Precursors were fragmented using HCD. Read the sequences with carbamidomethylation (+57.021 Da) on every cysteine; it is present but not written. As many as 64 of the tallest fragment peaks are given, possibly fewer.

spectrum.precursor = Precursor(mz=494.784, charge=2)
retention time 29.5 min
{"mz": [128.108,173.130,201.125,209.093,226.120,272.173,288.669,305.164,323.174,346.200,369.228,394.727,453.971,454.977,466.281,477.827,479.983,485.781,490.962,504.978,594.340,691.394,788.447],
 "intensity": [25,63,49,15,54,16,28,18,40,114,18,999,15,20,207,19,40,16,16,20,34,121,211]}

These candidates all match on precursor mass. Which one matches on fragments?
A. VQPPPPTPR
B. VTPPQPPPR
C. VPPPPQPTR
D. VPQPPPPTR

Choice B, VTPPQPPPR. In terms of matched b and y ions, the counts are 1 for A, 9 for B, 0 for C and 0 for D.

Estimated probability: 99%
Peak assignments:
m/z 173.130: a2
m/z 201.125: b2
m/z 226.120: int. PQ
m/z 272.173: y2
m/z 323.174: int. PPQ
m/z 346.200: y6(2+)
m/z 369.228: y3
m/z 394.727: y7(2+)
m/z 466.281: y4
m/z 485.781: p-H2O(2+)
m/z 594.340: y5
m/z 691.394: y6
m/z 788.447: y7